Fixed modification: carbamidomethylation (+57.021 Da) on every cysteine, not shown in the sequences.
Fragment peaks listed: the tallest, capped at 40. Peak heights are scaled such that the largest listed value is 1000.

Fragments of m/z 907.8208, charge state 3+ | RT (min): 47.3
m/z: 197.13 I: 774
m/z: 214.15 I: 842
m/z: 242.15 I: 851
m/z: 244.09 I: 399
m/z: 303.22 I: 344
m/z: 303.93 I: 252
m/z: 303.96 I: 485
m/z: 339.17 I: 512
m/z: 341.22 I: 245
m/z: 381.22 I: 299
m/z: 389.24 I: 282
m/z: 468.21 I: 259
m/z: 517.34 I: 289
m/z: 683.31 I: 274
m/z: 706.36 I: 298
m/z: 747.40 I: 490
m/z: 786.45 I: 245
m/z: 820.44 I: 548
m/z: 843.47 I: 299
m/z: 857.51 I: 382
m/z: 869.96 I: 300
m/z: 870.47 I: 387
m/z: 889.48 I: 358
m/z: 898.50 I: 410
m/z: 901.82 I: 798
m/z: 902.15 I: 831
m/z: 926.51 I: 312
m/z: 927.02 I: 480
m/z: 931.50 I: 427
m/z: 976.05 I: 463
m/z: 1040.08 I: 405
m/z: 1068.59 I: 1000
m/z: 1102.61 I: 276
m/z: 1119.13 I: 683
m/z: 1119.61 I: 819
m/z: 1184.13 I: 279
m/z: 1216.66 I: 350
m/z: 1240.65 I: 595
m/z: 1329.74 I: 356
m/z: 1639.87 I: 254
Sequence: QLNETGGAVLVSAPIRPEEQDKLEK
Estimated confidence: probable, 90%
Modified residues: none
Precursor error: +2.2 ppm
Backbone bonds with an ion: 10 of 24
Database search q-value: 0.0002
From protein: Dystrophin (Dmd, P11531)
Organism: Mus musculus
Annotation:
m/z: 197.13 I: 774 assignment: ?
m/z: 214.15 I: 842 assignment: a2
m/z: 242.15 I: 851 assignment: b2
m/z: 244.09 I: 399 assignment: int NE
m/z: 303.22 I: 344 assignment: ?
m/z: 303.93 I: 252 assignment: ?
m/z: 303.96 I: 485 assignment: ?
m/z: 339.17 I: 512 assignment: b3-NH3
m/z: 341.22 I: 245 assignment: int GAVL
m/z: 381.22 I: 299 assignment: ?
m/z: 389.24 I: 282 assignment: y3
m/z: 468.21 I: 259 assignment: b4-NH3
m/z: 517.34 I: 289 assignment: y4
m/z: 683.31 I: 274 assignment: b7-NH3
m/z: 706.36 I: 298 assignment: ?
m/z: 747.40 I: 490 assignment: ?
m/z: 786.45 I: 245 assignment: ?
m/z: 820.44 I: 548 assignment: y14^2
m/z: 843.47 I: 299 assignment: b17-H2O^2
m/z: 857.51 I: 382 assignment: ?
m/z: 869.96 I: 300 assignment: y15^2
m/z: 870.47 I: 387 assignment: ?
m/z: 889.48 I: 358 assignment: ?
m/z: 898.50 I: 410 assignment: ?
m/z: 901.82 I: 798 assignment: p-H2O^3
m/z: 902.15 I: 831 assignment: p-NH3^3
m/z: 926.51 I: 312 assignment: y16^2
m/z: 927.02 I: 480 assignment: ?
m/z: 931.50 I: 427 assignment: ?
m/z: 976.05 I: 463 assignment: y17^2
m/z: 1040.08 I: 405 assignment: y19^2
m/z: 1068.59 I: 1000 assignment: y20^2
m/z: 1102.61 I: 276 assignment: ?
m/z: 1119.13 I: 683 assignment: ?
m/z: 1119.61 I: 819 assignment: ?
m/z: 1184.13 I: 279 assignment: ?
m/z: 1216.66 I: 350 assignment: ?
m/z: 1240.65 I: 595 assignment: b13
m/z: 1329.74 I: 356 assignment: ?
m/z: 1639.87 I: 254 assignment: y14

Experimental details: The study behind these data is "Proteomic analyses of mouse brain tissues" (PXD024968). The specimen is from Mus musculus. The sample was digested using trypsin. Recorded with HCD fragmentation (instrument: Q Exactive HF).